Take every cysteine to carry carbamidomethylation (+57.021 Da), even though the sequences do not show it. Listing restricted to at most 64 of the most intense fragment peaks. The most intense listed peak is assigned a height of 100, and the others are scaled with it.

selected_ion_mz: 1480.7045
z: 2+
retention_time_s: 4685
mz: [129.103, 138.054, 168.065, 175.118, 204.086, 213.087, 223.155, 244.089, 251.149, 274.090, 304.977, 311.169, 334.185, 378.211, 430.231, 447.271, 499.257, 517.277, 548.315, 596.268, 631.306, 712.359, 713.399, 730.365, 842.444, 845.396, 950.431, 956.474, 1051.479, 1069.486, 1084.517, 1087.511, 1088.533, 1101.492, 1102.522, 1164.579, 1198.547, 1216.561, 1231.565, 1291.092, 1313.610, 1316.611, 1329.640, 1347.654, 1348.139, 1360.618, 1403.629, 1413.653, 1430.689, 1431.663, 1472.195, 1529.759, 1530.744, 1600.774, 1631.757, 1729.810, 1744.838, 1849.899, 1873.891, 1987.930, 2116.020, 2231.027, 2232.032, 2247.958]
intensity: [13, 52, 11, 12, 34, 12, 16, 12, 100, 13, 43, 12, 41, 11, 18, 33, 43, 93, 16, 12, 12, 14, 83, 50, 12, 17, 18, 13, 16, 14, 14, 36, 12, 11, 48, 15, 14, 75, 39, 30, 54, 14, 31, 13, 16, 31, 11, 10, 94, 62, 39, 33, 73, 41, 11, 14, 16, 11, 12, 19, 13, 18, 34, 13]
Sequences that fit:
* LSQTSNVDKEEEAVTIEMNEPVHLTF, 99%
Elemental formula: C127H202N32O47S; Calculated monoisotopic mass: 2959.4121 Da; Mass error: -6.0 ppm; Explained intensity: 79%; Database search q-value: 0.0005; Protein match: Proliferating cell nuclear antigen (Pcna, P17918); Organism: Mus musculus; Observed mass: 2959.394 Da; Peptide ends: one end was not made by the enzyme; Residues whose order the peaks leave open: L1-Q3, S5-N6, P21-V22, T25-F26
Ions assigned:
y4+ 517.277
y6+ 713.399
y7+ 842.444
y8+ 956.474
y9+ 1087.511
y10+ 1216.561
y11+ 1329.640
y12+ 1430.689
y13+ 1529.759
y14+ 1600.774
y15+ 1729.810
y17+ 1987.930
y18+ 2116.020
y19+ 2231.027
y23++ 1316.611
b4+ 430.231
b6+ 631.306
b7+ 730.365
b8+ 845.396
b10+ 1102.522
b11+ 1231.565
b12+ 1360.618
b13+ 1431.663
b14+ 1530.744
b15+ 1631.757
b16+ 1744.838
b17+ 1873.891
b23++ 1291.092
b24++ 1347.654
y9-H2O+ 1069.486
y10-H2O+ 1198.547
b3-H2O+ 311.169
b5-H2O+ 499.257
b7-H2O+ 712.359
b10-H2O+ 1084.517
b13-H2O+ 1413.653
b19-NH3++ 1051.479
precursor-NH3++ 1472.195
internal HL-CO 223.155
internal NE 244.089
internal HL 251.149
internal PVH 334.185
internal PVHL 447.271
internal PVHLT 548.315
y19+ isotope 2232.032

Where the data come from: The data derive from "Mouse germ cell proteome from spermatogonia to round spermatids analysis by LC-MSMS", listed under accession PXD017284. The sample is from Mus musculus. The sample: material: male germ cells; fraction: fraction 2. The enzyme used for digestion was trypsin. Setup: Q Exactive HF, HCD.